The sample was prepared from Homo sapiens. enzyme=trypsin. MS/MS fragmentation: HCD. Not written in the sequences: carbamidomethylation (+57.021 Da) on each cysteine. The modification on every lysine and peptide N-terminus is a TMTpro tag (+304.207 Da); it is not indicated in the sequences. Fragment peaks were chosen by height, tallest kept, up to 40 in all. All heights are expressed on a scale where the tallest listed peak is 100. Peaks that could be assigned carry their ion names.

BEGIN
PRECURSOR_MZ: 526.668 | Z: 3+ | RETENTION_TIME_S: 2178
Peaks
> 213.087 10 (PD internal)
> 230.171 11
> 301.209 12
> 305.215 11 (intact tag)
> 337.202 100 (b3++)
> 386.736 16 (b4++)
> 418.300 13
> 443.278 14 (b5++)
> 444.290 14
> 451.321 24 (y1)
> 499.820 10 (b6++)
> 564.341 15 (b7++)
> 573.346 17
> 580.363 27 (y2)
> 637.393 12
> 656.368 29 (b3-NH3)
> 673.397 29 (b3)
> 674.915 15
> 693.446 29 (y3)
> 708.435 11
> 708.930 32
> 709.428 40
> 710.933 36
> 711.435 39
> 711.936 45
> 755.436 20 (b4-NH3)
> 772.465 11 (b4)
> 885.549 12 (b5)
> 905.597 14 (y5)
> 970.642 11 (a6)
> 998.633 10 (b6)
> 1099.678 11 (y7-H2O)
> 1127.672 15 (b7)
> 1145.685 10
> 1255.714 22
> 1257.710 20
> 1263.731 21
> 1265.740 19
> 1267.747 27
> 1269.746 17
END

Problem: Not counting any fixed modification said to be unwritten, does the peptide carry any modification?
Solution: Modifications to report: none.

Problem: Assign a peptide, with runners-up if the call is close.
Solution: RPDVILEK
How sure: firm

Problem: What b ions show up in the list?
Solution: b3, b4, b5, b6 and b7.

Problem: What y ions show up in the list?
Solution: y1, y2, y3 and y5.